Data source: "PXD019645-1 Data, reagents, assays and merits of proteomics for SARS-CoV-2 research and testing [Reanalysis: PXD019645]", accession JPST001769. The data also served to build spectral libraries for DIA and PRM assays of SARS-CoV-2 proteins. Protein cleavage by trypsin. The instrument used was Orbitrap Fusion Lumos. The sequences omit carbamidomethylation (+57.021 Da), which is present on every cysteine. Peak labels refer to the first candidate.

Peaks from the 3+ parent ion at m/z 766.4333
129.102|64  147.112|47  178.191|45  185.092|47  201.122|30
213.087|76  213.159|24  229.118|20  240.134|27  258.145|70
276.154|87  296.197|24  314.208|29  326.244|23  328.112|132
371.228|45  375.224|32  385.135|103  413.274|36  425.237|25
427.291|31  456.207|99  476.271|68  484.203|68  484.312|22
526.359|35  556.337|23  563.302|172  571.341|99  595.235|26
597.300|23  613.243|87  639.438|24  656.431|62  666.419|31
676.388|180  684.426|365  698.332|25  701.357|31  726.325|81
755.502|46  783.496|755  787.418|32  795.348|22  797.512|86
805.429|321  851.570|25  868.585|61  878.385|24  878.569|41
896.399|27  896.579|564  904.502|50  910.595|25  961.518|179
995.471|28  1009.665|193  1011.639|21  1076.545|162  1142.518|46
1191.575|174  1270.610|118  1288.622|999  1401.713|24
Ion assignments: 147.112 is y1 +K | 276.154 is y2 +E | 375.224 is y3 +V | 476.271 is y4 +T | 563.302 is y5 +S | 676.388 is y6 +L | 805.429 is y7 +E | 904.502 is y8 +V | 961.518 is y9 +G | 1076.545 is y10 +D | 1191.575 is y11 +D | 1288.622 is y12 +P | 1401.713 is y13 +L | 701.357 is y13^2 | 258.145 is b2 +KE | 371.228 is b3 +L | 571.341 is b5 +SL | 684.426 is b6 +L | 783.496 is b7 +V | 896.579 is b8 +L | 1009.665 is b9 +L | 129.102 is y1-H2O | 787.418 is y7-H2O | 1270.610 is y12-H2O | 240.134 is b2-H2O | 666.419 is b6-H2O | 878.569 is b8-H2O | 656.431 is a6 | 755.502 is a7 | 868.585 is a8 | 185.092 is int. PD-CO | 201.122 is int. LS | 213.087 is int. PD | 213.159 is int. LV | 229.118 is int. VE | 296.197 is int. LSL-H2O | 314.208 is int. LSL | 326.244 is int. LLV | 328.112 is int. PDD | 385.135 is int. PDDG | 413.274 is int. SLLV | 427.291 is int. LSLL | 484.203 is int. PDDGV | 613.243 is int. PDDGVE
Top candidate: KELSLLVLLPDDGVELSTVEK
Posterior probability: 0.99
Close rivals: -
Molecular formula: C103H177N23O35 | Mass error: +0.1 ppm | Bonds covered: 18 of 20 | Neutral mass: 2296.278 Da | Order not fixed by the main ion series: K1-E2, S4-L5